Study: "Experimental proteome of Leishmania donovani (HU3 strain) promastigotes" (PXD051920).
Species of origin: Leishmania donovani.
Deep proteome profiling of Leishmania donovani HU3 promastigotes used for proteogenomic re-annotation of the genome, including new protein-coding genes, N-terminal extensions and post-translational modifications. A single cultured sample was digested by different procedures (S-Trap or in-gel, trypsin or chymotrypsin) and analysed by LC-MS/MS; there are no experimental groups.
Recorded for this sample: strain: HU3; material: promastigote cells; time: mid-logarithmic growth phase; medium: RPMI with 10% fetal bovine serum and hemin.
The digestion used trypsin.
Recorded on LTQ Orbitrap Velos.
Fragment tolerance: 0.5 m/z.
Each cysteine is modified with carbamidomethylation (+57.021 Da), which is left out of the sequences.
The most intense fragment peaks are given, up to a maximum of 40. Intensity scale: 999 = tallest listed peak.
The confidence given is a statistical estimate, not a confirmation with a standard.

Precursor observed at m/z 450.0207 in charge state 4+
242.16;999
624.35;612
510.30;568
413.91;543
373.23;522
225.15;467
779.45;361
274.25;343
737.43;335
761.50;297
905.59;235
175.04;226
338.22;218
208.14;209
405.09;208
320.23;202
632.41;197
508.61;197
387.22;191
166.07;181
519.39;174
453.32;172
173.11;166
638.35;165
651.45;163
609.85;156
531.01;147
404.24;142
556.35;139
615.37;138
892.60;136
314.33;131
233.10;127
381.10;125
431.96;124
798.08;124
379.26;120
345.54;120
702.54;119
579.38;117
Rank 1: IQSIHSLLPALNHVVR (very strong, 99%)
Mods: none | Formula: C81H137N25O21 | Calculated monoisotopic mass: 1796.0421 Da | Intensity explained: 61% | Bonds covered: 10 of 15 | Source protein: Chaperonin HSP60, mitochondrial (CGC20_28895, A0A3Q8IVZ2) | Protein positions: 234-249 | Neutral mass: 1796.054 Da | Residues the ladder does not order: I1-Q2, S3-H5, S6-L7, P9-A10
Ion assignments: 242.16 = b2 | 624.35 = y5 | 510.30 = y4 | 373.23 = y3 | 225.15 = b2-17 | 779.45 = b7 | 274.25 = y2 | 737.43 = y6 | 761.50 = b7-18 | 905.59 = y8 | 175.04 = y1 | 519.39 = y14^3 | 453.32 = y8^2 | 638.35 = a6 | 609.85 = y11^2 | 531.01 = b10^2 | 892.60 = b8 | 579.38 = b5